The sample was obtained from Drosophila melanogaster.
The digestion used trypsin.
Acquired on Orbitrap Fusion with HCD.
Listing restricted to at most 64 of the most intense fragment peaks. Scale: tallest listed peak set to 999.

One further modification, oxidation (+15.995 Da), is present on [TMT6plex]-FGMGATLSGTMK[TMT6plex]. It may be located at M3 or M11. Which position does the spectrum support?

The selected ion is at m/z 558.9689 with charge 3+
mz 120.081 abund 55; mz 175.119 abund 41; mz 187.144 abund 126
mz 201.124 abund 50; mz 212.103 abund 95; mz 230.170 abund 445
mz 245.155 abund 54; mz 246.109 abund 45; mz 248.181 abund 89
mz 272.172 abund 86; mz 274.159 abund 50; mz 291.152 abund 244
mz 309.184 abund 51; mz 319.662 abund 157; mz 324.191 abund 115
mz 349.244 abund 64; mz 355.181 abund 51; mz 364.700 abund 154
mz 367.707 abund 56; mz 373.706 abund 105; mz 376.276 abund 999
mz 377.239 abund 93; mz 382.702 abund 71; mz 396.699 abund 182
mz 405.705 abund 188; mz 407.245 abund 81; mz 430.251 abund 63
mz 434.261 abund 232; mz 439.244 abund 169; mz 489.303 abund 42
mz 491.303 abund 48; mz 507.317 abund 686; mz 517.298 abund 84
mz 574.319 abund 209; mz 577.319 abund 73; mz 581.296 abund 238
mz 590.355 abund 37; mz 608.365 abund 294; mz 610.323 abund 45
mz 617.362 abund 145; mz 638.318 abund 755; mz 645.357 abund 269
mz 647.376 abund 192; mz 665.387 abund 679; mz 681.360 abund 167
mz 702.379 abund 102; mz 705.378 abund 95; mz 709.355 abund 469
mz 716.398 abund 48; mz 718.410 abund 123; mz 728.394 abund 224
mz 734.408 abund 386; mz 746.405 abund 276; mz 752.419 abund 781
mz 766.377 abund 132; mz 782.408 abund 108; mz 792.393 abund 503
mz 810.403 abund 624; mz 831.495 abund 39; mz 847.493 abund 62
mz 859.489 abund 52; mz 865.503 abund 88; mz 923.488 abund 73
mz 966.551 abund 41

The site is M3, that is, [TMT6plex]-FGM[Oxidation]GATLSGTMK[TMT6plex]. On the basis of y2 at 507.317, b4 at 638.318 and y5 at 752.419, the site that fits is M3, not M11.

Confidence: 99%
Peak annotations:
F immonium: 120.081
internal-LS: 201.124
cleaved tag: 230.170
internal-SGT: 246.109
y4-18^2: 324.191
a1: 349.244
y5-18^2: 367.707
y1: 376.276
b1: 377.239
b2: 434.261
y2-18: 489.303
y2: 507.317
b3-64: 517.298
b4-64: 574.319
b3: 581.296
y3-18: 590.355
y3: 608.365
a4: 610.323
b4: 638.318
b5-64: 645.357
y4-18: 647.376
y4: 665.387
a5: 681.360
b5: 709.355
y5-18: 734.408
b6-64: 746.405
y5: 752.419
a6: 782.408
b6-18: 792.393
b6: 810.403
y6-18: 847.493
b7-64: 859.489
y6: 865.503
b7: 923.488
y7: 966.551